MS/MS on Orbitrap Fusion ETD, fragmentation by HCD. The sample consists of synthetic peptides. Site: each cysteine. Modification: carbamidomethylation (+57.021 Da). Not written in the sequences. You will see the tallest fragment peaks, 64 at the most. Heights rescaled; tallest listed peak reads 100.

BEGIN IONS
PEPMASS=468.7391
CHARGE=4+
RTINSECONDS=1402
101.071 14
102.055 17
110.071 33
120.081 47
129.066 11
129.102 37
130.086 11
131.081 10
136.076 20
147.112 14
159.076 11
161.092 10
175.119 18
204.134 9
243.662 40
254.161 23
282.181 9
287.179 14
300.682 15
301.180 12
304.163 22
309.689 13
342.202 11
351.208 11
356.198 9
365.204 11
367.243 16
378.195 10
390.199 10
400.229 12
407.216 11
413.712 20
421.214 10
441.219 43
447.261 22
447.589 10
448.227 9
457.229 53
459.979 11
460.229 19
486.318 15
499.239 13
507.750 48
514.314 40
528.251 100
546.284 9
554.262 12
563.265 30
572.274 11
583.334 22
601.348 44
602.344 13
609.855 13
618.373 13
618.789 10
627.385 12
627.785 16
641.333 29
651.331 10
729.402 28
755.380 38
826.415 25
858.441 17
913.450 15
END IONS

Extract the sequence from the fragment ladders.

The uncharged mass of the precursor at m/z 468.7391 (4+) is 1870.927 Da.

y series, C-terminal end first, starting from the mass of water plus a proton (19.018):
y1 175.119: +156.101 = R
y2 304.163: +129.044 = E
y3 441.219: +137.056 = H
y4 528.251: +87.032 = S
y5 641.333: +113.082 = L/I
y6 755.380: +114.047 = N
y7 826.415: +71.035 = A
y8 913.450: +87.035 = S
Last y -> MH+ (whole peptide): 958.48 = a gap of unknown composition

b-ion series, N-terminus onward, starting at 1.007 (a proton):
b2 254.161: +253.154 = possibly P + R
b3 367.243: +113.082 = L/I
b4 514.314: +147.071 = F
b5 601.348: +87.034 = S
b6 729.402: +128.054 = Q
b7 858.441: +129.039 = E

b 858.441 plus y 913.450 differs from the neutral mass plus two protons by 101.05 = T

Together the steps give [253.154 Da]LFSQETSANLSHER, with each open stretch written as its mass. L stands for leucine or isoleucine, which have the same mass.

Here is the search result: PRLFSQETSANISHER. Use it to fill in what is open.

Gap 253.154 -> PR (253.154)
Calculated mass 1870.929 Da; observed 1870.927 Da.

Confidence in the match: 99%
Annotation: {"101.07": "Imm-Q", "102.06": "Imm-E", "110.07": "Imm-H", "120.08": "Imm-F", "131.08": "int. SA-28", "159.08": "int. SA", "175.12": "y1", "254.16": "b2", "301.18": "b5(2+)", "304.16": "y2", "356.20": "b6-18(2+)", "365.20": "b6(2+)", "367.24": "b3", "378.20": "y6(2+)", "413.71": "y7(2+)", "421.21": "b7-17(2+)", "441.22": "y3", "448.23": "y8-18(2+)", "457.23": "y8(2+)", "486.32": "a4", "499.24": "y9-17(2+)", "507.75": "y9(2+)", "514.31": "b4", "528.25": "y4", "563.27": "y10-18(2+)", "572.27": "y10(2+)", "583.33": "b5-18", "601.35": "b5", "602.34": "b5 M+1", "627.79": "y11-17(2+)", "641.33": "y5", "729.40": "b6", "755.38": "y6", "826.42": "y7", "858.44": "b7", "913.45": "y8"}